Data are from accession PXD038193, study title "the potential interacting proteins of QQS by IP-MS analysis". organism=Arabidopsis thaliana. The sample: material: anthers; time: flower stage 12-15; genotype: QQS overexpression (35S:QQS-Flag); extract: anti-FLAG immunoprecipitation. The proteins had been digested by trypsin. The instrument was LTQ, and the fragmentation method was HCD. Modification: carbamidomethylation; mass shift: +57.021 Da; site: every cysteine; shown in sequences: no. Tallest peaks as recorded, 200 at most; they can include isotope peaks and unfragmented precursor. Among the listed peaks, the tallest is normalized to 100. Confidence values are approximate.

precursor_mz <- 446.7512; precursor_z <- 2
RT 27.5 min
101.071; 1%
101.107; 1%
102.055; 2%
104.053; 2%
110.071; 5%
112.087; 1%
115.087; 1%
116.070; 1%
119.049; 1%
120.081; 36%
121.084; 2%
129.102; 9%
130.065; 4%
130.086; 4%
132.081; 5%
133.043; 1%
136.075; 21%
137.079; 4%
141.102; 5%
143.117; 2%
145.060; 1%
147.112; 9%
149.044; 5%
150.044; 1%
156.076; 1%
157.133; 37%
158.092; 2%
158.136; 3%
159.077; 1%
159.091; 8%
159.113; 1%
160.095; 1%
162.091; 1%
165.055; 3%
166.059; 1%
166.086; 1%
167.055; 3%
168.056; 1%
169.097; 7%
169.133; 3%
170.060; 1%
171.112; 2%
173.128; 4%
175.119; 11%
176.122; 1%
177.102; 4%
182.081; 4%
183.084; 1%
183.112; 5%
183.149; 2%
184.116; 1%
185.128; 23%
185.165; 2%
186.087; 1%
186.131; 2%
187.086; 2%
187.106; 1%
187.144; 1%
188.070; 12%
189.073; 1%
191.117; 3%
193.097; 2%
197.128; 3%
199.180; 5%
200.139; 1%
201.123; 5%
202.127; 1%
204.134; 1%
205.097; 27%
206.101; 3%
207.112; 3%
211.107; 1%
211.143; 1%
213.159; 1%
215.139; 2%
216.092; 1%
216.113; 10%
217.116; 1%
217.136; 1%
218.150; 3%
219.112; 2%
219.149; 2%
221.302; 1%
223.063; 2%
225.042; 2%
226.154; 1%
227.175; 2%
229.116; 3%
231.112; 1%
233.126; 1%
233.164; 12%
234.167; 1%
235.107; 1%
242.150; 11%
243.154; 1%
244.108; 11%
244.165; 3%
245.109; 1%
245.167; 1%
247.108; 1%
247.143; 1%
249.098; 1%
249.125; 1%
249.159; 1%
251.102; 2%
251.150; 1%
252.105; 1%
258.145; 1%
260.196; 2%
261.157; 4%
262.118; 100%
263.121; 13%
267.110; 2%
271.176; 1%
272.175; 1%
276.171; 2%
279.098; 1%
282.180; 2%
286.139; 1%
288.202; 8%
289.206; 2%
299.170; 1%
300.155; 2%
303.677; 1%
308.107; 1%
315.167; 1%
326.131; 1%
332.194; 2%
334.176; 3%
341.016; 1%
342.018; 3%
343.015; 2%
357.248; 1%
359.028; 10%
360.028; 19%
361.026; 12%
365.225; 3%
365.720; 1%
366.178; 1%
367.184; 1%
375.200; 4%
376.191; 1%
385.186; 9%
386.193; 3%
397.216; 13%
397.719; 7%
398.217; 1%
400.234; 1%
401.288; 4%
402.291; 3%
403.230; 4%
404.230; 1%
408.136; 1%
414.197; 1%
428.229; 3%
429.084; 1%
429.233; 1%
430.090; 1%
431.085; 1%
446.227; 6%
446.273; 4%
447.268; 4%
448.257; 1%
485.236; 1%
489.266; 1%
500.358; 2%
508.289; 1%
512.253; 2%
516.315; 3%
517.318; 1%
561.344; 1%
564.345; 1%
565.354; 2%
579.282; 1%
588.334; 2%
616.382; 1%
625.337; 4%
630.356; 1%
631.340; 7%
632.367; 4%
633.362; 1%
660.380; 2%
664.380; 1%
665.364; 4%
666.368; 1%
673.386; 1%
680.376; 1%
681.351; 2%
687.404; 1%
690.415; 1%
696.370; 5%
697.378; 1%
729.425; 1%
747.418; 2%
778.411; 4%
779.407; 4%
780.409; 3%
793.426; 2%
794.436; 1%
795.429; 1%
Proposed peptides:
1) VPALFM[Oxidation]AK, probability 0.90
Formula: C42H69N9O10S
Precursor error: -1.1 ppm
Cleavages seen: 6 of 7
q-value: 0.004
Order taken from the database: F5-M6
Matched peaks: 101.107 (immonium K); 104.053 (immonium M); 120.081 (immonium F); 121.084 (immonium F+i); 129.102 (y1-H2O); 130.086 (y1-NH3); 147.112 (y1); 169.133 (a2); 197.128 (b2); 200.139 (y2-H2O); 201.123 (y2-NH3); 202.127 (y2-NH3+i); 218.150 (y2); 397.216 (y7^2); 397.719 (y7^2+i); 398.217 (y7^2+2i); 448.257 (y4-CH4SO); 512.253 (y4); 625.337 (y5); 696.370 (y6); 697.378 (y6+i); 729.425 (y7-CH4SO); 793.426 (y7); 794.436 (y7+i)